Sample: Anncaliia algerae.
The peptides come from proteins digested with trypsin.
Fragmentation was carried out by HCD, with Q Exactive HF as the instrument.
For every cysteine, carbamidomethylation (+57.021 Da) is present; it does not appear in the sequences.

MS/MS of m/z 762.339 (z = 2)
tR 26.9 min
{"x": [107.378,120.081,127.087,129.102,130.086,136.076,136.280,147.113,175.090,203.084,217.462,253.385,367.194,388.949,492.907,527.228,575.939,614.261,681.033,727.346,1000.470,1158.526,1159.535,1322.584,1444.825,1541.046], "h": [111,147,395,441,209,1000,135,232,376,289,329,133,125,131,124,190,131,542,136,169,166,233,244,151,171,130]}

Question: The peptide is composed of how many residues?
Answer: The peptide is 13 residues long.

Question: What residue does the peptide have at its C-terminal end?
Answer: K = lysine.

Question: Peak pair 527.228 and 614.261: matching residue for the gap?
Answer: They sit 87.033 apart, and that matches serine (S) (residue mass 87.032).

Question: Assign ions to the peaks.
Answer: 147.113 y1, 367.194 y3, 527.228 y4, 614.261 y5, 727.346 y6, 1000.470 y8, 1158.526 y10, 203.084 b2, 129.102 y1-H2O, 130.086 y1-NH3, 175.090 a2, 136.076 imm Y, 1159.535 y10+i

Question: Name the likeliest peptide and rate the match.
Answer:
#1 AMYGTCLLSCGYK - 99%

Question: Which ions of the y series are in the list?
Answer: y1, y3, y4, y5, y6, y8 and y10.

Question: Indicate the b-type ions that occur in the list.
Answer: b2.